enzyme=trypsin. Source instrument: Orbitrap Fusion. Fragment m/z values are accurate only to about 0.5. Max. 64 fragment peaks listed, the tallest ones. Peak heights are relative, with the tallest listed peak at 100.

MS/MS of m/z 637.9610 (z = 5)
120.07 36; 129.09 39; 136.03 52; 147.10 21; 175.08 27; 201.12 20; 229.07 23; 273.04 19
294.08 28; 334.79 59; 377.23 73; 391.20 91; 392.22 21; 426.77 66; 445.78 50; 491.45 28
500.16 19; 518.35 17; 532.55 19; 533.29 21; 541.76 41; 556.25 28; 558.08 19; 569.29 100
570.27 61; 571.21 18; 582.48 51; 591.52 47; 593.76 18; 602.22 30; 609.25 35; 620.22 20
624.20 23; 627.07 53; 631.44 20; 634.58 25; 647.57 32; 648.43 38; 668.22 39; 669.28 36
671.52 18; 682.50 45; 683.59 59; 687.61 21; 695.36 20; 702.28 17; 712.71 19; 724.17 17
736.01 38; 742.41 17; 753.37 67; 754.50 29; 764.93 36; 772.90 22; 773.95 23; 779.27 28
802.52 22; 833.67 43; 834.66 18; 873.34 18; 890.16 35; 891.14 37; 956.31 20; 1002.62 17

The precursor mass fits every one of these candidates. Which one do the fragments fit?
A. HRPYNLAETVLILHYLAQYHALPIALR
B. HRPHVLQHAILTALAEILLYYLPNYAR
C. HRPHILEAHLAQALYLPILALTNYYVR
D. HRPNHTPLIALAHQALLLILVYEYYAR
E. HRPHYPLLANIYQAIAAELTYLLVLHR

Which one? A, HRPYNLAETVLILHYLAQYHALPIALR. The number of matched b and y ions is 31 for A, 8 for B, 9 for C, 7 for D and 7 for E.

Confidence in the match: 99%
Fragment ions: 569.29 -> y5 | 391.20 -> b3 | 377.23 -> y7(2+) | 753.37 -> y7 | 426.77 -> b7(2+) | 334.79 -> b5(2+) | 136.03 -> imm Y | 445.78 -> y8(2+) | 591.52 -> b10(2+) or y10(2+) | 682.50 -> y6 | 833.67 -> y14(2+) | 541.76 -> b9(2+) | 668.22 -> b5 | 736.01 -> y19(3+) | 764.93 -> y13(2+) | 890.16 -> y15(2+) | 754.50 -> y7 isotope | 491.45 -> b8(2+) | 294.08 -> b2 | 556.25 -> y14(3+) | 175.08 -> y1 | 634.58 -> p-H2O(5+) | 802.52 -> y21(3+) | 392.22 -> b3 isotope | 631.44 -> y16(3+) | 593.76 -> y15(3+) | 702.28 -> y18(3+)